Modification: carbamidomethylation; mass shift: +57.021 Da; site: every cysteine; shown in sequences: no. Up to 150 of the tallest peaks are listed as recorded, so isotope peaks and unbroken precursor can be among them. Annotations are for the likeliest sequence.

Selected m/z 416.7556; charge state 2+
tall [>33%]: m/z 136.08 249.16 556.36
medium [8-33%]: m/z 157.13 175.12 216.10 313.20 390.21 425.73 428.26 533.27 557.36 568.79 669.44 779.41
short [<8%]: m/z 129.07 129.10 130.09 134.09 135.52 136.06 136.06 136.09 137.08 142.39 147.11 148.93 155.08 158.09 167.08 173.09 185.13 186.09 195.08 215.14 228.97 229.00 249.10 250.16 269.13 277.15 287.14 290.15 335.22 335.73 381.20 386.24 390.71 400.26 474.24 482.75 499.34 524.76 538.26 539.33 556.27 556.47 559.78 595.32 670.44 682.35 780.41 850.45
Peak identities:
147.11 → y1
400.26 → y3
499.34 → y4
556.36 → y5
669.44 → y6
335.22 → y6²⁺
277.15 → b2
129.10 → y1-H2O
130.09 → y1-NH3
539.33 → y5-NH3
249.16 → a2
313.20 → int GVR
136.08 → imm. Y
137.08 → imm. Y+i
250.16 → a2+i
335.73 → y6²⁺+i
557.36 → y5+i
670.44 → y6+i
Call: YLGVRPK
Estimated probability: 0.65
Other candidates: YIGVRPK (prob. 0.30)
Leucine and isoleucine cannot be told apart here.
Precursor neutral mass: 831.497 Da

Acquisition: The sample: organism: Metallosphaera javensis; material: whole cells; treatment: none (host monoculture). enzyme=trypsin. The instrument was Orbitrap Exploris 480, and the fragmentation method was HCD.